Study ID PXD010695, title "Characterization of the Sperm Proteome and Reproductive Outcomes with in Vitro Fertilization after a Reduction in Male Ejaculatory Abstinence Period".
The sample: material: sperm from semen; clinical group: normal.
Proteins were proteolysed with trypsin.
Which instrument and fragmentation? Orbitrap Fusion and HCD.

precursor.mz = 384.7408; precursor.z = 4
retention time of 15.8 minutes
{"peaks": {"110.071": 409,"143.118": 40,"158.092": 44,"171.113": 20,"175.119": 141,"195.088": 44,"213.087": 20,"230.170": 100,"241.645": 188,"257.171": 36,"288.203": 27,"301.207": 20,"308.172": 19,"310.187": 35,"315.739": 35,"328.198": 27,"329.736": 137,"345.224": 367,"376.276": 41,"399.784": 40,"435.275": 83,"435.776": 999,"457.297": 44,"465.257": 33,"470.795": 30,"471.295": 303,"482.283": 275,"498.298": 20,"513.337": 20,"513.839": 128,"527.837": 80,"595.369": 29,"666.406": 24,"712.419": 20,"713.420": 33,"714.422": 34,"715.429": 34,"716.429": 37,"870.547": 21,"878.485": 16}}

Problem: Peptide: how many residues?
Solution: The peptide is 10 residues long.

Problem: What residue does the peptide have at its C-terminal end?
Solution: That is arginine (R).

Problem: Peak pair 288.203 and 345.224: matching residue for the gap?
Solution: The spacing of 57.021 matches glycine (G), whose residue mass is 57.021.

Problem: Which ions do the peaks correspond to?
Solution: [(175.119, "y1"), (288.203, "y2"), (345.224, "y3"), (482.283, "y4"), (241.645, "y4^2+"), (595.369, "y5"), (666.406, "y6"), (878.485, "y8"), (301.207, "b1"), (329.736, "b2^2+"), (870.547, "b4"), (435.776, "b4^2+"), (471.295, "b5^2+"), (527.837, "b6^2+"), (158.092, "y1-NH3"), (328.198, "y3-NH3"), (465.257, "y4-NH3"), (143.118, "internal-GL-CO"), (171.113, "internal-GL"), (195.088, "internal-HG"), (213.087, "internal-PD"), (308.172, "internal-LHG"), (110.071, "Imm-H"), (230.170, "whole tag")]

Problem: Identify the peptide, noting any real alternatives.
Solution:
  [+229.1629]-AK[+229.1629]PDALHGLR (prob. 99%)

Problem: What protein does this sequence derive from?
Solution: Dynein regulatory complex subunit 7 (DRC7, Q8IY82), residues 291 to 300.

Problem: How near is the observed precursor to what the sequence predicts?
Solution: The m/z calculates to 384.7410, so the error is -0.6 ppm.

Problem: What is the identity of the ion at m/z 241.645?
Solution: The m/z 241.645 peak is y4^2+, meaning the last 4 residues (HGLR), charge 2+.